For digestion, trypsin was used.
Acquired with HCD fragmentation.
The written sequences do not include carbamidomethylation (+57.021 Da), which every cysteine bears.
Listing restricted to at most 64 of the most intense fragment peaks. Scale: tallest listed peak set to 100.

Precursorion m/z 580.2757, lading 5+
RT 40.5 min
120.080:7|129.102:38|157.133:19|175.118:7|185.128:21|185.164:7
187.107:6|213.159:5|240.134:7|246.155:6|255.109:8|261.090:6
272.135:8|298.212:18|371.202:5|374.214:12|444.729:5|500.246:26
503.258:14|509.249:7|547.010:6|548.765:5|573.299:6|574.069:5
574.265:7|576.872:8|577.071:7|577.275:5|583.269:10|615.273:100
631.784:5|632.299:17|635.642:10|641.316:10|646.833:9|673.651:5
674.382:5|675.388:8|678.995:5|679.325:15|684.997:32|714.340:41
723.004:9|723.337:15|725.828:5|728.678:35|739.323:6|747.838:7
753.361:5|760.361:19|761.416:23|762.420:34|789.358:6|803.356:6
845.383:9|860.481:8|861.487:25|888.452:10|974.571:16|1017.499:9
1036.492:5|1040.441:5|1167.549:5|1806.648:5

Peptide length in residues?
A total of 23 residues.

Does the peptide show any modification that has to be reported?
No modifications to list.

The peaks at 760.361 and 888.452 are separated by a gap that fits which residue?
The residue matching the gap of 128.091 is lysine (K), residue mass 128.095.

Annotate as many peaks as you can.
m/z 120.080: imm. F
m/z 175.118: y1+
m/z 246.155: y2+
m/z 255.109: b2-NH3+
m/z 261.090: int. ME
m/z 272.135: b2+
m/z 371.202: b3+
m/z 374.214: y3+
m/z 444.729: y7++
m/z 500.246: b4+
m/z 503.258: y4+
m/z 509.249: y8++
m/z 573.299: y9++
m/z 576.872: precursor-NH3^5
m/z 577.071: precursor-NH3^5 M+1
m/z 577.275: precursor-NH3^5 M+2
m/z 615.273: b5+
m/z 632.299: y5+
m/z 641.316: y15+++
m/z 646.833: y10++
m/z 684.997: y16+++
m/z 714.340: b6+
m/z 728.678: y17+++
m/z 739.323: b12++
m/z 760.361: y6+
m/z 803.356: b13++
m/z 845.383: b7+
m/z 888.452: y7+
m/z 1017.499: y8+

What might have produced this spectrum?
DRVEDVMMERESQFKEKQEEQAR
Certainty: 99%
Runners-up: none

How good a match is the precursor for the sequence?
Error in ppm: -0.8 (calculated m/z 580.2761).

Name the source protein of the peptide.
Laminin subunit beta-1 (LAMB1, P07942), residues 1354 to 1376.

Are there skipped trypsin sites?
Total missed: 4 (after R2, R10, K15 and K17).

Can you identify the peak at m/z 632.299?
m/z 632.299 is labelled y5+, which refers to the last 5 residues (EEQAR), charge 1+.